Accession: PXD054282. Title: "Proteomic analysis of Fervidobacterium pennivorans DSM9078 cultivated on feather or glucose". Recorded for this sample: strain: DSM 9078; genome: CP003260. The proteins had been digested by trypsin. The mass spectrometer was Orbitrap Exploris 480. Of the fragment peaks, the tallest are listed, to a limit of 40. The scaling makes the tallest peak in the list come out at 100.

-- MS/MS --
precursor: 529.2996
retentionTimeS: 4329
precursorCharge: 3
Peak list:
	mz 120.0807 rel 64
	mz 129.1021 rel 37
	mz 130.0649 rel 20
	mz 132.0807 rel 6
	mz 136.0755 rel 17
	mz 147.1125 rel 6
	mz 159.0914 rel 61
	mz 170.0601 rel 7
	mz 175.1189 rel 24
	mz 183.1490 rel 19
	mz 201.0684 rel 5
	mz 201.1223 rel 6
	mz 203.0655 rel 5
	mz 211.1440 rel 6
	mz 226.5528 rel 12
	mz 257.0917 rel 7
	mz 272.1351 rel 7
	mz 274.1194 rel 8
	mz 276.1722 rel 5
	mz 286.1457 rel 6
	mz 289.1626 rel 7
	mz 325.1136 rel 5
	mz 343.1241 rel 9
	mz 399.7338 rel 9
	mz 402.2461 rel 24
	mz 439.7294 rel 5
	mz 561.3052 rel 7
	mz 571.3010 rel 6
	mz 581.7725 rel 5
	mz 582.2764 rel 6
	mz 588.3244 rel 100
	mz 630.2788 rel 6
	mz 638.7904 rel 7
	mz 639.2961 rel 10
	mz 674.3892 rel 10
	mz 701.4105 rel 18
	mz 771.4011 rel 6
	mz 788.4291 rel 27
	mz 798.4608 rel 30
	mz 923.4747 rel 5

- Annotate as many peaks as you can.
  175.1189  y(1)
289.1626  y(2)
402.2461  y(3)
588.3244  y(4)
701.4105  y(5)
798.4608  y(6)
399.7338  y(6)(2+)
276.1722  b(2)
561.3052  b(5)
674.3892  b(6)
788.4291  b(7)
272.1351  y(2)-17
571.3010  y(4)-17
771.4011  b(7)-17
183.1490  internal PL-28
211.1440  internal PL
120.0807  imm. F
159.0914  imm. W

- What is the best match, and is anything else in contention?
  FKEVGLNPLWLNR (prob. 98%)

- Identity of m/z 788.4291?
  m/z 788.4291 corresponds to b(7), i.e. the first 7 residues (FKEVGLN), charge 1+.

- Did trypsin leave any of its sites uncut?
  The sequence shows 1: after K2.

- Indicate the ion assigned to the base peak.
  m/z 588.3244 is y(4): the last 4 residues (WLNR), charge 1+.

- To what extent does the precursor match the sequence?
  Theoretical m/z 529.2998; mass error -0.4 ppm.